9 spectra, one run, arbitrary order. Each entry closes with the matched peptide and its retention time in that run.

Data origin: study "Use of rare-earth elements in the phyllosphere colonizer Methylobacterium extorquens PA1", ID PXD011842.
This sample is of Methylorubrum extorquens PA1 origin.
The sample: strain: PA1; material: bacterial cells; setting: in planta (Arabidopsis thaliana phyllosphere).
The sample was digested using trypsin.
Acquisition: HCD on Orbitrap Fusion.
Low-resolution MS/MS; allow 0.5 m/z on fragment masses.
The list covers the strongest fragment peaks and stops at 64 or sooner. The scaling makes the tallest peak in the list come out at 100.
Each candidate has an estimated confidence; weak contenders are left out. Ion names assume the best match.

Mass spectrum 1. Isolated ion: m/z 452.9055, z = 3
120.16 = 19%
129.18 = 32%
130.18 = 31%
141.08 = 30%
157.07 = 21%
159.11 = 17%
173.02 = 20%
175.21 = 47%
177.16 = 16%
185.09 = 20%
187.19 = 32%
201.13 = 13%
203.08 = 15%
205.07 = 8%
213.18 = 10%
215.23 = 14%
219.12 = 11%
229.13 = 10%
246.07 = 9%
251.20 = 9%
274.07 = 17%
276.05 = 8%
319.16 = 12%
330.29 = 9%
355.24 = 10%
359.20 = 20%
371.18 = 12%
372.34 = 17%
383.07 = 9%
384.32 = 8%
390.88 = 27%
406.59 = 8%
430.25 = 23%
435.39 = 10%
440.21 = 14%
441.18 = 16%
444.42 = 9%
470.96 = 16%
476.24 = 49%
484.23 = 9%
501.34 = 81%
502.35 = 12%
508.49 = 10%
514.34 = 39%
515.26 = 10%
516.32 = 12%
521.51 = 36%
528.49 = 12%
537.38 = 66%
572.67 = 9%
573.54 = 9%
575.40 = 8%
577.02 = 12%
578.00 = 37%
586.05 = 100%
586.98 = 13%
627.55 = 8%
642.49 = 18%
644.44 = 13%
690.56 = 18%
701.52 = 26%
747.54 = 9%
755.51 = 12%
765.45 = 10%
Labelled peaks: {"imm F": 120.16, "a2": 159.11, "y1": 175.21, "b2": 187.19, "b7^2+": 371.18, "b5 or y10^2+": 537.38, "y11^2+": 586.05}
Call: ADPPRGFADAIAR
Confidence in the match: near certain, 98%
RT (min): 41.1

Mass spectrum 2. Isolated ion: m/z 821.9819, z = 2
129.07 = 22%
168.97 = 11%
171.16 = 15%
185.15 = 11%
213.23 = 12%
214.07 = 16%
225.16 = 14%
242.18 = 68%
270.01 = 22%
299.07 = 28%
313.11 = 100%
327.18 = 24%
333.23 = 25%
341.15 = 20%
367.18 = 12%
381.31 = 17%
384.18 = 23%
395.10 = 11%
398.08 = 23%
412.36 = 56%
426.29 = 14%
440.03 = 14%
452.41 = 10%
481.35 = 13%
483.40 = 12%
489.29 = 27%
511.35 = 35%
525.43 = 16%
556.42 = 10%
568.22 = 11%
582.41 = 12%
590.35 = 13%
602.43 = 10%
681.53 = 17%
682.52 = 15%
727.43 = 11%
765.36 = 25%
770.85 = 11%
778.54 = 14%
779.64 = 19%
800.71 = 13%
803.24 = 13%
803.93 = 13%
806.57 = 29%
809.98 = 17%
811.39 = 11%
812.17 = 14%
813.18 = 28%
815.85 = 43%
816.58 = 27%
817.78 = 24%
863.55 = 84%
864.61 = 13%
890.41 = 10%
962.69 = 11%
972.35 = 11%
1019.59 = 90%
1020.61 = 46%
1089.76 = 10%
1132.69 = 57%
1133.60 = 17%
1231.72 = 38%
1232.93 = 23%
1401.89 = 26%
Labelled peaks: {"y1-H2O": 129.07, "b2-NH3": 225.16, "b2": 242.18, "b3": 313.11, "y3": 333.23, "b4": 412.36, "a5": 483.40, "y5": 489.29, "b5": 511.35, "y6": 602.43, "b7": 681.53, "y8": 806.57, "precursor-H2O^2+": 813.18, "y9": 863.55, "y9 isotope": 864.61, "y10": 962.69, "y11": 1019.59, "y11 isotope": 1020.61, "y12": 1132.69, "y12 isotope": 1133.60, "y13": 1231.72, "y15": 1401.89}
Call: IQAVVIGVGGFLGVGEK
Confidence in the match: near certain, 99%
RT (min): 87.7

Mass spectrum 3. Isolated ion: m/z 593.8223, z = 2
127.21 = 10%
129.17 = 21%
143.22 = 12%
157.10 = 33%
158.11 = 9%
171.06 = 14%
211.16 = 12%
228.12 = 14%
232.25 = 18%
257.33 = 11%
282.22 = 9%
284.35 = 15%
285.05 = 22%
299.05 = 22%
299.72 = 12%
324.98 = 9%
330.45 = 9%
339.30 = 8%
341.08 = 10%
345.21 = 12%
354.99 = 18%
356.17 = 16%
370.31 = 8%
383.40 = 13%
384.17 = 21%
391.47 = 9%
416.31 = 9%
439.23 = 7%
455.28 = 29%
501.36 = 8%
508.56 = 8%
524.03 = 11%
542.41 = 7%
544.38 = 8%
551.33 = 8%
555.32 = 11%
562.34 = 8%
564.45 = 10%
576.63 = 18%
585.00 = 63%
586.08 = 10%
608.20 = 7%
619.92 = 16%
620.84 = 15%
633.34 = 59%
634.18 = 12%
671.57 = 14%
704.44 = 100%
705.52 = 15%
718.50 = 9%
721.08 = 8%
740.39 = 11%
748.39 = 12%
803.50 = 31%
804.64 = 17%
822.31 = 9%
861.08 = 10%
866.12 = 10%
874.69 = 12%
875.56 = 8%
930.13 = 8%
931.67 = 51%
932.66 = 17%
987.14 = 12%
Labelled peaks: {"a2": 129.17, "b2": 157.10, "a3": 228.12, "y2": 232.25, "b5": 384.17, "y4": 416.31, "precursor-H2O^2+": 585.00, "y6": 633.34, "y6 isotope": 634.18, "y7": 704.44, "y7 isotope": 705.52, "y8": 803.50, "y8 isotope": 804.64, "y9": 874.69, "y9 isotope": 875.56, "y10": 931.67, "y10 isotope": 932.66}
Call: GVVGAVAGC[Carbamidomethyl]LAGR
Confidence in the match: near certain, 99%
RT (min): 51.6

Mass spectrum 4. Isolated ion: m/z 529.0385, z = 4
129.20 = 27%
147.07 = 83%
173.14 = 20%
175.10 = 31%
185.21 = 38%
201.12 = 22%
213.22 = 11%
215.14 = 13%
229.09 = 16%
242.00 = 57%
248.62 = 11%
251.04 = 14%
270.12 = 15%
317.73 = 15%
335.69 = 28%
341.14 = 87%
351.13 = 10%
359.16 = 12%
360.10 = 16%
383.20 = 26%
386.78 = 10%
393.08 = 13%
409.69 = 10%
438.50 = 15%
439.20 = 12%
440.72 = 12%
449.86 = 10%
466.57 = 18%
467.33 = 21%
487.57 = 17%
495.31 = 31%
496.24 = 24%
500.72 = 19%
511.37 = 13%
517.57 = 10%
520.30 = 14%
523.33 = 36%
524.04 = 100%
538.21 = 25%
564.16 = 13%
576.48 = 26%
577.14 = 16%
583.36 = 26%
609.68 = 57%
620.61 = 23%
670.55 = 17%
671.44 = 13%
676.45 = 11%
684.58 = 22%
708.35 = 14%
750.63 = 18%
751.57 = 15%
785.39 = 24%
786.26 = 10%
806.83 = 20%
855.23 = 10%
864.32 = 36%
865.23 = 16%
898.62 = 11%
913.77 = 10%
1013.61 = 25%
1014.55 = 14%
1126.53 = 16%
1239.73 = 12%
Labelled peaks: {"a2": 147.07, "y1 or b2": 175.10, "y2-NH3": 229.09, "y4^2+": 248.62, "b3-H2O": 270.12, "y6^2+": 335.69, "y3": 383.20, "y8^2+": 449.86, "y5": 583.36, "y16^3+": 609.68, "y11^2+": 620.61, "y12^2+": 684.58, "y7": 785.39, "y7 isotope": 786.26, "y15^2+": 864.32, "y8": 898.62, "y16^2+": 913.77, "y18^2+ or y9": 1013.61, "y10": 1126.53, "y11": 1239.73}
Call: SSIVDLMKLLDLDSSLHAR
Confidence in the match: near certain, 99%
RT (min): 99.4

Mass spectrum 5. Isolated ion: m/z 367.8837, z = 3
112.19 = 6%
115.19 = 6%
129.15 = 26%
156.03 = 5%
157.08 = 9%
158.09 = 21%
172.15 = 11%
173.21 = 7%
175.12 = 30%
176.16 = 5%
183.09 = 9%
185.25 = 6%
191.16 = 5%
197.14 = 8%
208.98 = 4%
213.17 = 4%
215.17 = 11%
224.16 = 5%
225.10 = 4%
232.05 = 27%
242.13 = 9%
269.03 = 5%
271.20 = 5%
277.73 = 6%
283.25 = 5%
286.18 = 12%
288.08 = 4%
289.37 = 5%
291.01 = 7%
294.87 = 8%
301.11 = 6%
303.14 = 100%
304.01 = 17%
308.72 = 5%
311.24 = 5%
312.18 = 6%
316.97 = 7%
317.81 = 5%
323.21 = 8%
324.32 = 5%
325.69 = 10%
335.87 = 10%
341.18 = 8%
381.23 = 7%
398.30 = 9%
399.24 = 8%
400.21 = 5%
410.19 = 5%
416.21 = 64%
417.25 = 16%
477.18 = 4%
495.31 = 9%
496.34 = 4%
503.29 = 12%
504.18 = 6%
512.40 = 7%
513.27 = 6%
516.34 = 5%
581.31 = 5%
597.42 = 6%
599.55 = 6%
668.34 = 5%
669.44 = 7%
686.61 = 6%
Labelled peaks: {"y1-H2O": 157.08, "y1-NH3": 158.09, "y1": 175.12, "y2-NH3": 215.17, "b2-H2O": 224.16, "y2": 232.05, "b2": 242.13, "y3-NH3": 286.18, "y3": 303.14, "b3-H2O": 323.21, "b3": 341.18, "b4": 398.30, "y4": 416.21, "y4 isotope": 417.25, "y5": 503.29, "b6-H2O": 581.31, "b7-H2O": 668.34}
Call: KLVGNSSLAGR
Confidence in the match: near certain, 99%
RT (min): 16.3

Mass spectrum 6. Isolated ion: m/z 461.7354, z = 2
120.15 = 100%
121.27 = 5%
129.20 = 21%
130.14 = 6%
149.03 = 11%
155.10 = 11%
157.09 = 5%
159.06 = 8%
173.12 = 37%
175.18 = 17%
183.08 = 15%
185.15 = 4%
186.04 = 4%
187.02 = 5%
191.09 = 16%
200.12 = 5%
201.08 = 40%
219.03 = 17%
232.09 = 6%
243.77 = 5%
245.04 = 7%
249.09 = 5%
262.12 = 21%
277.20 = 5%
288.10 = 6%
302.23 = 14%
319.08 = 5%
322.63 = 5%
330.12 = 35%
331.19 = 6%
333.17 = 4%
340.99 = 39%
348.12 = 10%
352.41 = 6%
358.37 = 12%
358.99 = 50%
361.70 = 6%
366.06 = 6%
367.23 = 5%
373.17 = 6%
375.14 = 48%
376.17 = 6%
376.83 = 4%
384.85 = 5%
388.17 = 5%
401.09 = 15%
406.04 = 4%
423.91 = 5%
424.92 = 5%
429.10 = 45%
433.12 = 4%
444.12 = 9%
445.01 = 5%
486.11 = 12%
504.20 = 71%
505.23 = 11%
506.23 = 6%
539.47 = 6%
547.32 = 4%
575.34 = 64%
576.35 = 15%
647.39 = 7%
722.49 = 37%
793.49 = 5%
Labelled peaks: {"imm F": 120.15, "y1-H2O": 157.09, "a2": 173.12, "y1": 175.18, "b2-H2O": 183.08, "b2": 201.08, "y2-NH3": 245.04, "y2": 262.12, "b3-H2O": 330.12, "b3": 348.12, "y3": 375.14, "y3 isotope": 376.17, "b4-H2O": 401.09, "y4": 504.20, "y4 isotope": 505.23, "y5": 575.34, "y5 isotope": 576.35, "y6": 722.49, "y7": 793.49}
Call: EAFAEISR
Confidence in the match: near certain, 99%
RT (min): 35.9

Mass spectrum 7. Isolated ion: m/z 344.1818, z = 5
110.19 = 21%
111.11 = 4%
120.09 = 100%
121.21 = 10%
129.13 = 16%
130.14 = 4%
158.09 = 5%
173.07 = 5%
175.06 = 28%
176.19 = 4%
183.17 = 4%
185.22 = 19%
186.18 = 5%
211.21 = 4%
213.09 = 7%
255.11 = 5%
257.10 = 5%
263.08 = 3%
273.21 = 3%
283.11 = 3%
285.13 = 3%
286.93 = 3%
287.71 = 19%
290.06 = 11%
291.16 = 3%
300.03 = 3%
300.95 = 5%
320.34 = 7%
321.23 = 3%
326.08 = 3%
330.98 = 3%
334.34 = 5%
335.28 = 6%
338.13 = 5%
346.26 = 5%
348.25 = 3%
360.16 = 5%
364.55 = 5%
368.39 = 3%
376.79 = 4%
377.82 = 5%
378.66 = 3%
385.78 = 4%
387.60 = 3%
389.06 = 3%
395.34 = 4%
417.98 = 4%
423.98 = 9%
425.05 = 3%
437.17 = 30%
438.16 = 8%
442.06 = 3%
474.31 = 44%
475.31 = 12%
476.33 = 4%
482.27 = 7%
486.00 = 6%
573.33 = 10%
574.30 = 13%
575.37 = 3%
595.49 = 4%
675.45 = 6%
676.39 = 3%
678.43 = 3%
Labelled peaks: {"imm H": 110.19, "imm F": 120.09, "y1": 175.06, "b2": 263.08, "y4^2+": 287.71, "y2": 290.06, "y10^3+": 423.98, "y3": 437.17, "y3 isotope": 438.16, "y4": 574.30, "y4 isotope": 575.37, "y5": 675.45, "y5 isotope": 676.39}
Call: FDGKDRPLLTHFDR
Confidence in the match: near certain, 99%
RT (min): 34.6

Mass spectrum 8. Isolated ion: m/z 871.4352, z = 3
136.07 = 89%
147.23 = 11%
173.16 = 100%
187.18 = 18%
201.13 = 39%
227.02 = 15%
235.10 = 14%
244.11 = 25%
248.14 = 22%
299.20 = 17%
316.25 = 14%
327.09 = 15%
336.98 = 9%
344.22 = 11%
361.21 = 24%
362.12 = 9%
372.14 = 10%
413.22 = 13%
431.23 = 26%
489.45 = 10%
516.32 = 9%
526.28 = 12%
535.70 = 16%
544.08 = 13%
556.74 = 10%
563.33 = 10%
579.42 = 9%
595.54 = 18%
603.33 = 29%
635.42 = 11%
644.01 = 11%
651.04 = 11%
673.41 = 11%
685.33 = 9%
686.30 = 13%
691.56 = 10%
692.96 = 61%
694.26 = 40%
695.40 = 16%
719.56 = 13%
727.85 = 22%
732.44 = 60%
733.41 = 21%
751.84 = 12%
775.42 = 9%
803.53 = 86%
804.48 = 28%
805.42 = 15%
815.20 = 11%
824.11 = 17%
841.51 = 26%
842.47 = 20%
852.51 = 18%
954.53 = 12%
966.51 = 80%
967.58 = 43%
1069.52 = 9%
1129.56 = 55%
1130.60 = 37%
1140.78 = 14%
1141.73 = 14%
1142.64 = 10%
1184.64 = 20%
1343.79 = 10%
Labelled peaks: {"imm Y": 136.07, "y1": 147.23, "a2": 173.16, "b2": 201.13, "y2": 248.14, "b3": 316.25, "y3-NH3": 344.22, "y3": 361.21, "b4-H2O": 413.22, "b4": 431.23, "y4": 489.45, "a5": 516.32, "b5-H2O": 526.28, "y5": 603.33, "b11^2+": 635.42, "b6-H2O": 673.41, "b12^2+": 692.96, "y6": 732.44, "y6 isotope": 733.41, "y7": 803.53, "y7 isotope": 804.48, "b14^2+": 824.11, "y8": 966.51, "y8 isotope": 967.58, "y9": 1129.56, "y9 isotope": 1130.60, "y11": 1343.79}
Call: SLDDLFVHTLQDVYYAENQITK
Confidence in the match: near certain, 99%
RT (min): 107.5

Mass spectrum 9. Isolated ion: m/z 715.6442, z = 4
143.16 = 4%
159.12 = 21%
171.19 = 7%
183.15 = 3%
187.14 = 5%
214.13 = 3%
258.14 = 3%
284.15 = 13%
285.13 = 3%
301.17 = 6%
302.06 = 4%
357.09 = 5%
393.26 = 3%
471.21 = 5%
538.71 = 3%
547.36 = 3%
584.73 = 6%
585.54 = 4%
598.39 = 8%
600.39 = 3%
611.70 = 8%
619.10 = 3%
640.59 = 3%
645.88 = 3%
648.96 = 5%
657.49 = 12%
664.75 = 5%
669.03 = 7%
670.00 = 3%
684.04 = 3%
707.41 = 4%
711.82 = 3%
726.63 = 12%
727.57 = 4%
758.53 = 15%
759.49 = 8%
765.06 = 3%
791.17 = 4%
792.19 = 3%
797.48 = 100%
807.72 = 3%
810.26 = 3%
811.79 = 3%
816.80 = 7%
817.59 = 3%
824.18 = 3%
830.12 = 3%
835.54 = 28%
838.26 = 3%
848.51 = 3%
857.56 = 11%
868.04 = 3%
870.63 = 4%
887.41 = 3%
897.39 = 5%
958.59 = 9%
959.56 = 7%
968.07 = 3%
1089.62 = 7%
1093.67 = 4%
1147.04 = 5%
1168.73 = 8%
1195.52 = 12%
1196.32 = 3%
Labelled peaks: {"a2": 143.16, "imm W": 159.12, "b2": 171.19, "b4": 471.21, "y6": 600.39, "y13^2+": 648.96, "y7": 657.49, "y21^3+": 726.63, "y8": 758.53, "y8 isotope": 759.49, "y23^3+": 797.48, "y24^3+": 835.54, "y9": 857.56, "y10": 958.59, "y10 isotope": 959.56, "y12": 1168.73, "y23^2+": 1195.52}
Call: VAWNPDQDVVRPADKPITVTGGVVGLR
Confidence in the match: near certain, 99%
RT (min): 66.6